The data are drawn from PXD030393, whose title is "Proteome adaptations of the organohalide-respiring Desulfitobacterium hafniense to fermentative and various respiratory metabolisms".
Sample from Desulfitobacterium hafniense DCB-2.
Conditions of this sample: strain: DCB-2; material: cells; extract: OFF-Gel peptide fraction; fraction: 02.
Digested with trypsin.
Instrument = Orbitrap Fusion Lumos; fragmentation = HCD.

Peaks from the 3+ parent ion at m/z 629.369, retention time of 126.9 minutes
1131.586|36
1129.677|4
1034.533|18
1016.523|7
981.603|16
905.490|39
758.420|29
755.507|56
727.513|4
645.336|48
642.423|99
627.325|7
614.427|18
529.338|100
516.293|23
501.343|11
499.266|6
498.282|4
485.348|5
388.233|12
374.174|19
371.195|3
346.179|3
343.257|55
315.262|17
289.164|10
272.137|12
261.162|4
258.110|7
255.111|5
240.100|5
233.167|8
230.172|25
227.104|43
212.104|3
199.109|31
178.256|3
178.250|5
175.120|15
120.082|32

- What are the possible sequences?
  [+229.1629]-IWILPEFIEQVNR - confident

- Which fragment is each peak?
  y1 175.120 | y2 289.164 | y3 388.233 | y4 516.293 | y5 645.336 | y6 758.420 | y7 905.490 | y8 1034.533 | y9 1131.586 | b1 343.257 | b2 529.338 | b3 642.423 | b4 755.507 | b6 981.603 | y2-NH3 272.137 | y4-H2O 498.282 | y4-NH3 499.266 | y5-H2O 627.325 | y8-H2O 1016.523 | a1 315.262 | a2 501.343 | a3 614.427 | a4 727.513 | internal PE-CO 199.109 | internal PE 227.104 | internal FI-CO 233.167 | internal EQ-H2O 240.100 | internal EQ 258.110 | internal FI 261.162 | internal IEQ 371.195 | internal PEF 374.174 | imm(F) 120.082 | intact tag 230.172

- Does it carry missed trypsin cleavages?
  The peptide contains none.